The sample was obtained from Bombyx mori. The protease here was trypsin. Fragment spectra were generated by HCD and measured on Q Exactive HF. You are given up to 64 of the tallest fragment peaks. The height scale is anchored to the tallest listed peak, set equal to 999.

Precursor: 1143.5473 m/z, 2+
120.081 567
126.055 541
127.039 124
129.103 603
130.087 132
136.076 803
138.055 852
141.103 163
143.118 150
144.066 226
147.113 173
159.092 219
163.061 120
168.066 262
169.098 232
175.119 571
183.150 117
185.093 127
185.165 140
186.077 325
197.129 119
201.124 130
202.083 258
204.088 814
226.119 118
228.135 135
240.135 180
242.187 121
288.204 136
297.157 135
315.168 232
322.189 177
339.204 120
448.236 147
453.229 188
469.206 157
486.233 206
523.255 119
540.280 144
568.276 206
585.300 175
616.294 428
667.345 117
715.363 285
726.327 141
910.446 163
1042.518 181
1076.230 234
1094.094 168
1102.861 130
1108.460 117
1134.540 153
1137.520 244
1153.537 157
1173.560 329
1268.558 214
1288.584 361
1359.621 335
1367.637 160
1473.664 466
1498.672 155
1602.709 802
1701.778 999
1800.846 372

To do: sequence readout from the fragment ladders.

In neutral form, the 2+ precursor at m/z 1143.5473 has a mass of 2285.080 Da.

Take water plus a proton (19.018) as the start and read the y series from the C-terminus:
y1 175.119: +156.101 = R
y2 322.189: +147.070 = F
y3 453.229: +131.040 = M
y4 616.294: +163.065 = Y
y5 715.363: +99.069 = V
y? 1042.518: +327.155 = a gap, not read here
y? 1173.560: +131.042 = M
y? 1288.584: +115.024 = D
y? 1359.621: +71.037 = A
y? 1473.664: +114.043 = N
y? 1602.709: +129.045 = E
y? 1701.778: +99.069 = V
y? 1800.846: +99.068 = V
Intact peptide (MH+) less the final y ion: 485.24 = a gap, not read here

Reading the b ions from the N-terminus, with a proton (1.007) as the start:
b? 486.233: +485.226 = a gap, not read here
b? 585.300: +99.067 = V

That gives <485.226>VVENADM<327.155>VYMFR; these steps do not settle the rest.

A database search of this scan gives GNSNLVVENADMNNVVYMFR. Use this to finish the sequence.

- GNSNL: calculated 485.223, observed 485.226
- NNV: calculated 327.154, observed 327.155
Its calculated mass is 2285.057 Da, and the precursor gives 2285.080.

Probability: 0.99
Interpreted peaks: 1701.778 = y14; 136.076 = imm. Y; 1602.709 = y13; 175.119 = y1; 120.081 = imm. F; 1473.664 = y12; 616.294 = y4; 1800.846 = y15; 1288.584 = y10; 1359.621 = y11; 1173.560 = y9; 715.363 = y5; 202.083 = internal NS; 315.168 = internal SNL; 486.233 = b5; 568.276 = b6-NH3; 453.229 = y3; 1042.518 = y8; 322.189 = y2; 585.300 = b6; 469.206 = b5-NH3; 1134.540 = parent-H2O^2; 297.157 = internal SNL-H2O; 228.135 = internal NL; 667.345 = b7-NH3